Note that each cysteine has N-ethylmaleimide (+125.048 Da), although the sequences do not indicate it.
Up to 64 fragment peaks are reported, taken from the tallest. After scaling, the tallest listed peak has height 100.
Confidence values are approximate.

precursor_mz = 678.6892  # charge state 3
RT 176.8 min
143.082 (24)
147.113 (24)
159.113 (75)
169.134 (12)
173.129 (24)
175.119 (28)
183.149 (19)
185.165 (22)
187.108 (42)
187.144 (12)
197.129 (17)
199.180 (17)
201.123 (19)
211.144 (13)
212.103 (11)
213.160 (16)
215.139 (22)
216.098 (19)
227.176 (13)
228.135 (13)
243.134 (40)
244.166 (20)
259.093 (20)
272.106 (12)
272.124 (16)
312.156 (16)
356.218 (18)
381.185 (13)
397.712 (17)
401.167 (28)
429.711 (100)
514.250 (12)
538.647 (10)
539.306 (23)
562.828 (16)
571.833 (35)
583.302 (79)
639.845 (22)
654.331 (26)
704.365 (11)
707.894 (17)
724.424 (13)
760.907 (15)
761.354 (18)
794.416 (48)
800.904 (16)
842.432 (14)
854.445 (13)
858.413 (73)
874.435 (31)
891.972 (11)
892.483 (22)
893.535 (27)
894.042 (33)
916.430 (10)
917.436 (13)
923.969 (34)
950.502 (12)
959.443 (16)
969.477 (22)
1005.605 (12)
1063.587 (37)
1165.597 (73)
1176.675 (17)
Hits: {"AAEEIIELPVDTVDGVAHR": "99%"}
Modifications: none
Formula: C88H144N24O31
Calculated mass: 2033.0429 Da
Mass error: +1.4 ppm
Matched intensity: 28%
Backbone bonds with an ion: 12 of 18
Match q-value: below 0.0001
Protein: Piezo-type mechanosensitive ion channel component (Piezo, M9MSG8)
Species: Drosophila melanogaster
Neutral mass: 2033.046 Da
Ion assignments: {"y_1": 175.119, "y_5": 539.306, "y_6": 654.331, "y_8": 854.445, "y_9": 969.477, "y_11": 1165.597, "y_11^2": 583.302, "y_12^2": 639.845, "y_13^2": 704.365, "y_14^2": 760.907, "b_2": 143.082, "b_3": 272.124, "b_4": 401.167, "b_5": 514.250, "GVA internal": 228.135, "PVD internal": 312.156, "EII internal": 356.218}

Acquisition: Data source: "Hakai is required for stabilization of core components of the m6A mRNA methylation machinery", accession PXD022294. Derived from Drosophila melanogaster. Digestion: trypsin. Run on Q Exactive Plus, fragmented with HCD.